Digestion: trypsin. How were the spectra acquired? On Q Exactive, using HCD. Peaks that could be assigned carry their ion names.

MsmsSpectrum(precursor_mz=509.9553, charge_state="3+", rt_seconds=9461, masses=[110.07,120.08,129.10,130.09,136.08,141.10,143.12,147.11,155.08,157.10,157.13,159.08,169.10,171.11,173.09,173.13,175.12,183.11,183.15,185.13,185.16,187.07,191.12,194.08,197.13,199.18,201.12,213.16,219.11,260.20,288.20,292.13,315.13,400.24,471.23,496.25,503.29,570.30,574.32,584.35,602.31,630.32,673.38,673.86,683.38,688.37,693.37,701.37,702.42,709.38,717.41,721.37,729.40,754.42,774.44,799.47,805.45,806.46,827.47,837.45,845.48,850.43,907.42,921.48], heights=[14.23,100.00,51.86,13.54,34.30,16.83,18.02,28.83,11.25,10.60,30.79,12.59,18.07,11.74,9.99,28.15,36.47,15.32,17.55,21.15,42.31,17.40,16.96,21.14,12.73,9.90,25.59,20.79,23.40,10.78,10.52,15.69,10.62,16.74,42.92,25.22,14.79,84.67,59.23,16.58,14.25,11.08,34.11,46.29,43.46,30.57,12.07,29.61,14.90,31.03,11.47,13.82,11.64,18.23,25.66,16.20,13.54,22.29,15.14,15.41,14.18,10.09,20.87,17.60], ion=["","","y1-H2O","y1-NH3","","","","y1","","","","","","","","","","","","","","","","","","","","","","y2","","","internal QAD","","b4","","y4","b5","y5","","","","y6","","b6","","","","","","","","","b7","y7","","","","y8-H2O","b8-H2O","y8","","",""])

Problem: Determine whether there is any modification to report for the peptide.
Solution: No, none to report.

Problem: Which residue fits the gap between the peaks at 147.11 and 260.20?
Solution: The gap equals 113.09 and corresponds to leucine or isoleucine (L/I), which has a residue mass of 113.08.

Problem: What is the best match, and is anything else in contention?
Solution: RQADVLATVADQLK
ID confidence: secure

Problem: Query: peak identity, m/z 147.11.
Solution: At m/z 147.11: y1, corresponding to the last residue (K), charge 1+.